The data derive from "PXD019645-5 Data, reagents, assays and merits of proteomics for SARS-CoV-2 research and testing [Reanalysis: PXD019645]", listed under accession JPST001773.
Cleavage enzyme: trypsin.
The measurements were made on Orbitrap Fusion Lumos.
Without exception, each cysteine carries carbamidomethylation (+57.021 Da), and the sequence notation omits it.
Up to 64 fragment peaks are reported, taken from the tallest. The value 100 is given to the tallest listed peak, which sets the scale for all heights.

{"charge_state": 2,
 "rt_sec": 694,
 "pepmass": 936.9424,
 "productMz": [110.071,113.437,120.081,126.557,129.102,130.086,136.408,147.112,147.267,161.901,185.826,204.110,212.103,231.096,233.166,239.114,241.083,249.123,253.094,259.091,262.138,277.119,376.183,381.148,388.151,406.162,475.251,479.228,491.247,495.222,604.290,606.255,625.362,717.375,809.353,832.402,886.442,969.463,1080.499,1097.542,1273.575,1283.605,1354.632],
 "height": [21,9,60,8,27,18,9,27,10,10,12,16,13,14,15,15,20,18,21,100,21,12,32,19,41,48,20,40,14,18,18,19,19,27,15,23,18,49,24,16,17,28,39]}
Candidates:
  EEFLAWQHDLEVNDK [near certain, 99%]
Mods: none
Chemical formula: C84H121N21O28
Monoisotopic mass: 1871.8690 Da
Share of listed intensity explained: 73%
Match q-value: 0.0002
Precursor neutral mass: 1871.870 Da
Stretches of unproven order: W6-Q7
Labelled peaks:
ion	m/z
immonium H	110.071
immonium F	120.081
y1-H2O	129.102
y1-NH3	130.086
y1	147.112
a2	231.096
b2-H2O	241.083
internal EF-CO	249.123
internal HD	253.094
b2	259.091
y2	262.138
internal EF	277.119
y3	376.183
internal QHD	381.148
b3-H2O	388.151
b3	406.162
y4	475.251
internal HDLE	495.222
y5	604.290
y6	717.375
y7	832.402
y8	969.463
y9-NH3	1080.499
y10	1283.605
y11	1354.632